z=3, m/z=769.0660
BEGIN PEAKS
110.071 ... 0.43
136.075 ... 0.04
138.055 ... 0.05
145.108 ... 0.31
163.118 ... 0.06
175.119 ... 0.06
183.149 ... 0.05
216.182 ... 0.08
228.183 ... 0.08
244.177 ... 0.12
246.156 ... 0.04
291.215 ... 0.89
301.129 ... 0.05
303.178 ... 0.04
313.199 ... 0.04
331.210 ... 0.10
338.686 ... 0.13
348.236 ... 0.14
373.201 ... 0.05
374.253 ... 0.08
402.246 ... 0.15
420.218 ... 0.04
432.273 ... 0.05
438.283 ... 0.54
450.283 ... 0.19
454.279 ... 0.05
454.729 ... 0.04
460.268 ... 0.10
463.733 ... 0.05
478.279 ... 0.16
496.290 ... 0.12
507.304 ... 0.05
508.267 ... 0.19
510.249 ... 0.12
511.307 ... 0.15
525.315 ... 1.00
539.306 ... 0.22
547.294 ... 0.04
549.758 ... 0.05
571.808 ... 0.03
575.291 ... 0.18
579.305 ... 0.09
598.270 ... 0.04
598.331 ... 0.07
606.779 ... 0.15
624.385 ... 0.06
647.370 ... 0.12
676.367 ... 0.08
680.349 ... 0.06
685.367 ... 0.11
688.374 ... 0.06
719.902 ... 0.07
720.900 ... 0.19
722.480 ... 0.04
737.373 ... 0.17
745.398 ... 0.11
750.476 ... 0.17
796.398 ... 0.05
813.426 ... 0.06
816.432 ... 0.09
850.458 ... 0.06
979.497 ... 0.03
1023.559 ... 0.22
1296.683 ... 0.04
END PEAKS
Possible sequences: {"(+144.10)-SASGQLGAANSGHPLQSSGYK(+144.10)": "confident, 99%"}
Precursor error: +2.6 ppm | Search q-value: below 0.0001 | Organism: Mus musculus | Observed mass: 2304.176 Da
Fragment ions:
BEGIN PEAKS
110.071 ... 0.43 = imm. H
136.075 ... 0.04 = imm. Y
138.055 ... 0.05 = ?
145.108 ... 0.31 = cleaved tag
163.118 ... 0.06 = ?
175.119 ... 0.06 = ?
183.149 ... 0.05 = ?
216.182 ... 0.08 = ?
228.183 ... 0.08 = ?
244.177 ... 0.12 = ?
246.156 ... 0.04 = ?
291.215 ... 0.89 = y1+
301.129 ... 0.05 = ?
303.178 ... 0.04 = b2+
313.199 ... 0.04 = ?
331.210 ... 0.10 = ?
338.686 ... 0.13 = ?
348.236 ... 0.14 = ?
373.201 ... 0.05 = ?
374.253 ... 0.08 = ?
402.246 ... 0.15 = ?
420.218 ... 0.04 = ?
432.273 ... 0.05 = ?
438.283 ... 0.54 = ?
450.283 ... 0.19 = ?
454.279 ... 0.05 = y2+
454.729 ... 0.04 = ?
460.268 ... 0.10 = ?
463.733 ... 0.05 = ?
478.279 ... 0.16 = ?
496.290 ... 0.12 = ?
507.304 ... 0.05 = ?
508.267 ... 0.19 = ?
510.249 ... 0.12 = ?
511.307 ... 0.15 = y3+
525.315 ... 1.00 = ?
539.306 ... 0.22 = ?
547.294 ... 0.04 = a5+
549.758 ... 0.05 = ?
571.808 ... 0.03 = y9-H2O++
575.291 ... 0.18 = b5+
579.305 ... 0.09 = ?
598.270 ... 0.04 = ?
598.331 ... 0.07 = y4+
606.779 ... 0.15 = ?
624.385 ... 0.06 = ?
647.370 ... 0.12 = ?
676.367 ... 0.08 = ?
680.349 ... 0.06 = ?
685.367 ... 0.11 = y5+
688.374 ... 0.06 = b6+
719.902 ... 0.07 = ?
720.900 ... 0.19 = ?
722.480 ... 0.04 = ?
737.373 ... 0.17 = ?
745.398 ... 0.11 = b7+
750.476 ... 0.17 = ?
796.398 ... 0.05 = y6-NH3+
813.426 ... 0.06 = y6+
816.432 ... 0.09 = b8+
850.458 ... 0.06 = ?
979.497 ... 0.03 = ?
1023.559 ... 0.22 = y8+
1296.683 ... 0.04 = ?
END PEAKS

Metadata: The sample was prepared from Mus musculus. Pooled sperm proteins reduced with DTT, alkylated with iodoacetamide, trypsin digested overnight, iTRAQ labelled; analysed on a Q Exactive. The sample: material: sperm; itraq mix: Cmtm4 knockout and wild type. Digestion protease: trypsin. What were the spectra measured on? Q Exactive.